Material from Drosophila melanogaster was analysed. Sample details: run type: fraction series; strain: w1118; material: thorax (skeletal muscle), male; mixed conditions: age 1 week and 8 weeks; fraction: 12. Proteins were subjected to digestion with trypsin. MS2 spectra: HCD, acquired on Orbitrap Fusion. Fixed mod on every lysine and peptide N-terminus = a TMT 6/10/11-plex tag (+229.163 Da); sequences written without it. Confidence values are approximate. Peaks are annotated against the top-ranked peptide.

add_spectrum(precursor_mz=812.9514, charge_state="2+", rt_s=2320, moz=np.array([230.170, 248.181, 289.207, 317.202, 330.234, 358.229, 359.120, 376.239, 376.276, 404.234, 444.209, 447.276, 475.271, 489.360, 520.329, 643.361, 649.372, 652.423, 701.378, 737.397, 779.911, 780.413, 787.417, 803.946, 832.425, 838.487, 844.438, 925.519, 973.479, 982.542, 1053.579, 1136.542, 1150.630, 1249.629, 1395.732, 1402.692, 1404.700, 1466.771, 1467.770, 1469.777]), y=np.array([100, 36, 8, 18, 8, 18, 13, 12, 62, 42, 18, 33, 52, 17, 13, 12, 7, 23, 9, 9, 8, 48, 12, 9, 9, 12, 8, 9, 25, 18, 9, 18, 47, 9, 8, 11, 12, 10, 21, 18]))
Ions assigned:
| m/z | ion |
|---|---|
| 230.170 | tag ion |
| 289.207 | a1 |
| 317.202 | b1 |
| 376.239 | a2 |
| 376.276 | y1 |
| 404.234 | b2 |
| 447.276 | a3 |
| 475.271 | b3 |
| 489.360 | y2 |
| 643.361 | b5 |
| 652.423 | y3 |
| 787.417 | b7 |
| 803.946 | parent-H2O++ |
| 838.487 | y5 |
| 844.438 | b8 |
| 925.519 | y6 |
| 973.479 | b9 |
| 982.542 | y7 |
| 1053.579 | y8 |
| 1136.542 | b10 |
| 1150.630 | y9 |
| 1249.629 | b11 |
Candidate sequences:
1. SSAPAGSGEYIK (0.99)
Elemental formula: C66[13C]8H119N15[15N]2O23 | Precursor error: +0.5 ppm | Explained intensity: 67% | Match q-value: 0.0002 | From protein: Transmembrane protein 230 (38D.27, Q9VIL1) | Protein positions: 18-29 | Order taken from the database: none